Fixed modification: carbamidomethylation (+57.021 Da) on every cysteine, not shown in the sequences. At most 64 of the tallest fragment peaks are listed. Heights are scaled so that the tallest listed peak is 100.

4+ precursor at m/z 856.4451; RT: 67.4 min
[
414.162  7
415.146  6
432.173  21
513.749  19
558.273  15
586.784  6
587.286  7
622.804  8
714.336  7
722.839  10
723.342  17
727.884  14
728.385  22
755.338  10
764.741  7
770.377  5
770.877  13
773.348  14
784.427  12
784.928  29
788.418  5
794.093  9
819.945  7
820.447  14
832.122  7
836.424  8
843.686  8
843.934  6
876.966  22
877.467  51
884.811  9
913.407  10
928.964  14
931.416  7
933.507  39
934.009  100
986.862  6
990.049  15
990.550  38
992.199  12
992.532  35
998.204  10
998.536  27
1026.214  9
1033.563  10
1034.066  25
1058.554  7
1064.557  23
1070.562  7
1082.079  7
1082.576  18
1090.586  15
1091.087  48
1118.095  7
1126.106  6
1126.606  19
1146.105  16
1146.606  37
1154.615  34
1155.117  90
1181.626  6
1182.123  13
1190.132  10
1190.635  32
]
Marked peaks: 727.884 y12++; 784.427 y13++ +L; 819.945 y14++ +A; 876.966 y15++ +N; 933.507 y16++ +L; 990.049 y17++ +L; 1033.563 y18++ +S; 1090.586 y19++ +N; 1126.106 y20++ +A; 1154.615 y21++ +G; 1190.132 y22++ +A; 432.173 b4+; 773.348 b7+ +PMI; 931.416 b9+ +GT; 1082.079 y19-NH3++; 1146.105 y21-NH3++; 1181.626 y22-NH3++; 414.162 b4-H2O+; 415.146 b4-NH3+; 755.338 b7-H2O+; 913.407 b9-H2O+; 728.385 y12++ iso1; 820.447 y14++ iso1; 1034.066 y18++ iso1; 1146.606 y21-NH3++ iso1; 1155.117 y21++ iso1; 1182.123 y22-NH3++ iso1
Call: TNDTPMIGTLAGANSLLNALPEEVIQHTFNLK
Confidence: 90%
Modified residues: none; Calculated monoisotopic mass: 3421.7552 Da; Precursor error: -1.1 ppm; Intensity explained: 43%; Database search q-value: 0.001; Observed mass: 3421.751 Da; Residues the ladder does not order: T1-T4, P5-I7, G8-T9, P21-K32

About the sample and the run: The sample was digested using trypsin. Mass spectrometer LTQ Orbitrap, fragmentation CID.